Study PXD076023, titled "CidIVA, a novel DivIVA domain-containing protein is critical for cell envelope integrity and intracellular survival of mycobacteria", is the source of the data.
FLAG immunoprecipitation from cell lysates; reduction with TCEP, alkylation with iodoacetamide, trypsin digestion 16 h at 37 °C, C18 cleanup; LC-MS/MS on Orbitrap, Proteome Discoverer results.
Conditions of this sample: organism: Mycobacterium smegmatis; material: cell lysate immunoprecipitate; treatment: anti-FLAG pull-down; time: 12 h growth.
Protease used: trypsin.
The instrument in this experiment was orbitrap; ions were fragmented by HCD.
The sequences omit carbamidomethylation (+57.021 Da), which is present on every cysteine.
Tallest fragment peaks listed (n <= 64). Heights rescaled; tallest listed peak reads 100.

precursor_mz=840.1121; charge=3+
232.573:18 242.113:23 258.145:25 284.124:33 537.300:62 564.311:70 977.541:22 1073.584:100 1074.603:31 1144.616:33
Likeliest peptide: ASTAMLGSLLAGTAEAPGELIFVNGK
ID confidence: 0.60
Runners-up: anything else, probability 0.40
Measured neutral mass: 2517.314 Da
Marked peaks: 1073.584 b12 | 564.311 y5 | 537.300 y10²⁺ | 284.124 internal PGE | 1144.616 y11 | 258.145 internal LGS | 242.113 b3-H2O